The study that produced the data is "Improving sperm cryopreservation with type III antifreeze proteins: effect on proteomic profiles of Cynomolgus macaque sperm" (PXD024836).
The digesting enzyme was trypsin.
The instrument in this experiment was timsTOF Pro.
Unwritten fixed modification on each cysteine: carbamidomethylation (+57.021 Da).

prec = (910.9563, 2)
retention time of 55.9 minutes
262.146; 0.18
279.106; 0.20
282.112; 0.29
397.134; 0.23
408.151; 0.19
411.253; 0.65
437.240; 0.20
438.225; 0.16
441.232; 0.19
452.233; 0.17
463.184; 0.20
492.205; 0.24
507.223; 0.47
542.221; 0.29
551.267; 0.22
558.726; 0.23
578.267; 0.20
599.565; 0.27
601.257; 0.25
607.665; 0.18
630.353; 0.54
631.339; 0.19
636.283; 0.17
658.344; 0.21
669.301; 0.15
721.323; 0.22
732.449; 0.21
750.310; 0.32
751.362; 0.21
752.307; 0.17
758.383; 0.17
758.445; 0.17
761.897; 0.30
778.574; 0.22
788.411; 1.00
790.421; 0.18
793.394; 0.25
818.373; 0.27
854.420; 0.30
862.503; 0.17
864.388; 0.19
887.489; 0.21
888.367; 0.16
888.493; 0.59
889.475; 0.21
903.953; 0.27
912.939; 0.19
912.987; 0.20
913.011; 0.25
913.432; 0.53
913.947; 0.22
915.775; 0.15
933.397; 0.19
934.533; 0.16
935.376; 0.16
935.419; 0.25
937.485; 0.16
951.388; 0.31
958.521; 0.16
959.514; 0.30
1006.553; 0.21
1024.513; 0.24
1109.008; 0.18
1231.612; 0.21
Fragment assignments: 262.146 y2 | 630.353 y6 | 788.411 y8 | 887.489 y9 | 958.521 y10 | 408.151 b3 | 507.223 b4 | 750.310 b6
Sequences that fit:
#1 MFEVQDLAVASPATVSR (confidence 99%)
Elemental formula: C79H129N21O26S; Precursor error: -8.7 ppm; Intensity explained: 19%; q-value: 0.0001; Specificity: one end was not made by the enzyme; Order not fixed by the main ion series: M1-E3, Q5-D6, A10-S11, P12-V15, S16-R17